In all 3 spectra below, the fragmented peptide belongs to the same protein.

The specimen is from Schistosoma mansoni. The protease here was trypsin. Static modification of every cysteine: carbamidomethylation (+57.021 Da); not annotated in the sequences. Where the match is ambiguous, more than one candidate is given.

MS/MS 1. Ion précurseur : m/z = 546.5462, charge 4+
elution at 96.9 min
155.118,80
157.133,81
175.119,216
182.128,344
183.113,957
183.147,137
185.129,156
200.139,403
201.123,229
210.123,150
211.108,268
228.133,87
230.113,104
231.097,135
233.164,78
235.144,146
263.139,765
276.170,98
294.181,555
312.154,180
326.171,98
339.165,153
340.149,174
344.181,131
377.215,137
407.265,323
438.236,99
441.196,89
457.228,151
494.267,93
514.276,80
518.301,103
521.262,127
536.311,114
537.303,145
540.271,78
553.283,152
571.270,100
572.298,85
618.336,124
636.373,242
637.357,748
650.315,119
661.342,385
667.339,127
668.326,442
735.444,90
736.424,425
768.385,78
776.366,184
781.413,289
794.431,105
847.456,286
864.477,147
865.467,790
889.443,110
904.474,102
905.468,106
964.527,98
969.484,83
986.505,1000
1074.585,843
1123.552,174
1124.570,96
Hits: {"KYVATLGVEVHPLDFHTTR": "very strong"}
Peak labels: {"175.12": "y1", "276.17": "y2", "377.22": "y3", "514.28": "y4", "553.28": "y9-H2O 2+", "661.34": "y5", "667.34": "y11-H2O 2+", "776.37": "y6", "889.44": "y7", "969.48": "y8-NH3", "986.51": "y8", "1123.55": "y9"}

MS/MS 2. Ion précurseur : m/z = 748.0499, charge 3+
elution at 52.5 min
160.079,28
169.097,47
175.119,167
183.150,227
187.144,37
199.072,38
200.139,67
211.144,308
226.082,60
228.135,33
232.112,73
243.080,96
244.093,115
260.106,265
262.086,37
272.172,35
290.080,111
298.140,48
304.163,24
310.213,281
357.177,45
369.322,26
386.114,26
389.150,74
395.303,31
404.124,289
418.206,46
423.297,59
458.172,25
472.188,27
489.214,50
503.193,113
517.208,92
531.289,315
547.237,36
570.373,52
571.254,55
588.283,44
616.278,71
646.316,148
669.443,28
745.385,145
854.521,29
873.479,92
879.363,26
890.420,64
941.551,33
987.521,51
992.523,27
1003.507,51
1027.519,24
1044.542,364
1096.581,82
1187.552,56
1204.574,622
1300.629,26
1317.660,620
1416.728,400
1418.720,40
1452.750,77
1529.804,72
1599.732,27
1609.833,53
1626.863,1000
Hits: {"VCENIPIVLCGNKVDIQDR": "very strong"}
Peak labels: {"175.12": "y1", "183.15": "internal IP-CO", "200.14": "internal NI-CO", "211.14": "internal IP", "226.08": "internal EN-H2O", "228.14": "internal NI", "232.11": "a2", "244.09": "internal EN", "260.11": "b2", "262.09": "internal CE-CO", "290.08": "internal CE", "310.21": "internal PIV", "357.18": "internal ENI", "386.11": "internal CEN-H2O", "389.15": "b3", "404.12": "internal CEN", "418.21": "y3", "423.30": "internal IPIV", "503.19": "b4", "517.21": "internal CENI", "531.29": "y4", "588.28": "a5", "616.28": "b5", "646.32": "y5", "745.39": "y6", "873.48": "y7", "987.52": "y8", "1027.52": "y9-NH3", "1044.54": "y9", "1187.55": "y10-NH3", "1204.57": "y10", "1300.63": "y11-NH3", "1317.66": "y11", "1416.73": "y12", "1529.80": "y13", "1609.83": "y14-NH3", "1626.86": "y14"}

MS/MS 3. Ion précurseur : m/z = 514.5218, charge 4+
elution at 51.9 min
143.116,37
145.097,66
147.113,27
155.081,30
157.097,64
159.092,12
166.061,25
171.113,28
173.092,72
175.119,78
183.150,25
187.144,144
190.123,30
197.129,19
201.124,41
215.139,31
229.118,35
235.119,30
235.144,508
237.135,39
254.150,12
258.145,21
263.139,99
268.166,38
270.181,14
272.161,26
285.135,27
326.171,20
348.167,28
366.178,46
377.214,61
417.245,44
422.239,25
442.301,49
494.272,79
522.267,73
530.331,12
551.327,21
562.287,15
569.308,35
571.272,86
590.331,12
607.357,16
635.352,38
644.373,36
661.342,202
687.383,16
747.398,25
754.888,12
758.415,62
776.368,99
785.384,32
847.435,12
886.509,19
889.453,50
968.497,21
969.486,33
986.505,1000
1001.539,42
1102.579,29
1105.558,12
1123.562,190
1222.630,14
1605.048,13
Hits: {"YVATLGVEVHPLDFHTTR": "very strong"}
Peak labels: {"143.12": "internal VA-CO", "145.10": "internal AT-CO", "155.08": "internal AT-H2O", "157.10": "internal GV", "171.11": "internal VA", "173.09": "internal AT", "175.12": "y1", "187.14": "internal TL-CO", "197.13": "internal TL-H2O", "201.12": "internal VE-CO", "215.14": "internal TL", "229.12": "internal VE", "235.12": "internal HP", "235.14": "a2", "237.14": "internal VH", "254.15": "internal VAT-H2O", "263.14": "b2", "270.18": "internal LGV", "272.16": "internal VAT", "285.14": "internal FH", "326.17": "internal PLD", "348.17": "internal EVH-H2O", "366.18": "internal EVH", "377.21": "y3", "562.29": "y9 2+", "661.34": "y5", "776.37": "y6", "889.45": "y7", "968.50": "y8-H2O", "969.49": "y8-NH3", "986.51": "y8", "1105.56": "y9-H2O", "1123.56": "y9", "1222.63": "y10"}

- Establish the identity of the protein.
  GTP-binding nuclear protein (G4V793).

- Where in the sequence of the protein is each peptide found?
  KYVATLGVEVHPLDFHTTR (37-55), YVATLGVEVHPLDFHTTR (38-55), VCENIPIVLCGNKVDIQDR (110-128).

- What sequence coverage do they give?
  They cover 38 of 216 residues (18%).